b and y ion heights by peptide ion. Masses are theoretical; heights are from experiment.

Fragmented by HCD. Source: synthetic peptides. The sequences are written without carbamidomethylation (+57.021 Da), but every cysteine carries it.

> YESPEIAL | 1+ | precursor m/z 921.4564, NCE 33
132.102 4 y1
203.139 21 y2
293.113 100 b2
316.223 22 y3
380.145 100 b3
445.266 2 y4
477.198 16 b4
542.318 75 y5
606.241 71 b5
629.350 12 y6
719.325 23 b6
790.362 11 b7

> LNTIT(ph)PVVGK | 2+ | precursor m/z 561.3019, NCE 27
147.113 30 y1
204.134 42 y2
228.134 78 b2
303.203 28 y3
329.182 43 b3
442.266 17 b4
447.738 22 y8²⁺
499.324 74 y5
504.760 16 y9²⁺
793.422 42 y7
894.470 100 y8
1008.513 26 y9

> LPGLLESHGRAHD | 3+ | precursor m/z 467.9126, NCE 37
134.045 68 y1
211.144 17 b2
268.166 74 b3
271.104 11 y2
342.141 16 y3
346.665 28 y6²⁺
390.181 63 y7²⁺
454.702 31 y8²⁺
511.244 50 y9²⁺
555.263 67 y5
567.786 29 y10²⁺
596.297 100 y11²⁺
644.823 38 y12²⁺
692.322 40 y6
779.354 71 y7
908.397 69 y8
1021.481 31 y9
1191.587 17 y11

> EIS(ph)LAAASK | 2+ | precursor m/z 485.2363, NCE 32
147.113 14 y1
234.145 35 y2
243.134 3 b2
305.182 33 y3
376.219 56 y4
410.132 1 b3
447.256 100 y5
560.340 12 y6
727.339 11 y7

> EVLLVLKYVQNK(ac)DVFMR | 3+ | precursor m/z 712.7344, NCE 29
175.119 9 y1
229.118 68 b2
342.202 32 b3
419.218 6 y6²⁺
453.228 28 y3
455.286 8 b4
540.269 7 y8²⁺
552.296 24 y4
554.355 7 b5
667.323 29 y5
735.382 55 y11²⁺
791.924 95 y12²⁺
837.429 21 y6
841.458 100 y13²⁺
898.000 82 y14²⁺
951.472 50 y7
954.542 88 y15²⁺
1079.530 32 y8
1178.599 31 y9
1341.662 43 y10

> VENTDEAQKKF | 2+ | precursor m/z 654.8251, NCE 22
166.086 2 y1
229.118 36 b2
294.181 28 y2
343.161 11 b3
422.276 13 y3
444.209 11 b4
483.748 4 y8²⁺
540.770 100 y9²⁺
550.335 5 y4
559.236 44 b5
572.286 99 b10²⁺
605.291 39 y10²⁺
621.372 14 y5
688.278 10 b6
750.414 54 y6
759.316 5 b7
865.441 19 y7
887.374 13 b8
966.489 13 y8
1015.469 19 b9
1080.532 40 y9

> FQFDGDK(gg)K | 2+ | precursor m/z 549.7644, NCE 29
147.113 4 y1
276.134 63 b2
389.251 27 y2
412.201 3 y6²⁺
423.203 3 b3
476.230 4 y7²⁺
504.278 3 y3
561.299 16 y4
676.326 43 y5
823.394 100 y6
951.453 2 y7
952.416 1 b7

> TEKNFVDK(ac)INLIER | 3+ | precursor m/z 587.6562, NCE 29
175.119 9 y1
231.098 6 b2
304.162 10 y2
322.690 2 y5²⁺
417.246 27 y3
464.285 3 y7²⁺
473.235 4 b4
502.756 13 b8²⁺
530.330 23 y4
559.298 2 b9²⁺
616.320 2 b10²⁺
620.304 11 b5
644.373 100 y5
672.862 4 b11²⁺
719.372 10 b6
757.457 36 y6
765.936 13 y12²⁺
830.457 2 y13²⁺
834.399 9 b7
927.562 7 y7
1004.505 20 b8
1042.589 17 y8
1117.589 2 b9

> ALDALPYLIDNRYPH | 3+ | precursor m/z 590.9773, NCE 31
156.077 10 y1
185.128 27 b2
253.130 15 y2
300.155 42 b3
343.672 2 y5²⁺
371.193 22 b4
416.193 1 y3
457.728 1 y7²⁺
484.277 3 b5
514.270 6 y8²⁺
572.294 2 y4
595.801 7 y9²⁺
644.328 100 y10²⁺
686.337 13 y5
700.870 10 y11²⁺
736.388 6 y12²⁺
793.902 17 y13²⁺
801.364 15 y6
914.448 16 y7
1027.532 11 y8
1190.595 4 y9
1287.648 12 y10

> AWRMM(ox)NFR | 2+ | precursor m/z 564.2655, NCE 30
175.119 100 y1
258.124 45 b2
322.187 14 y2
414.225 25 b3
436.230 13 y3
528.747 9 y7²⁺
545.265 14 b4
583.266 10 y4
692.301 14 b5
714.306 30 y5
806.344 17 b6
953.412 15 b7

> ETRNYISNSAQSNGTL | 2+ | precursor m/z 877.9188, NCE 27
132.102 4 y1
233.150 15 y2
290.171 5 y3
387.199 8 b3
404.214 5 y4
491.246 13 y5
501.242 4 b4
533.252 4 b9²⁺
568.770 3 b10²⁺
619.305 10 y6
632.799 5 b11²⁺
664.305 22 b5
676.315 8 b12²⁺
777.389 100 b6
812.372 7 b15²⁺
864.421 21 b7
978.464 39 b8
1065.496 21 b9
1136.533 47 b10
1264.592 69 b11
1351.624 25 b12
1368.639 4 y13
1465.667 11 b13
1522.688 7 b14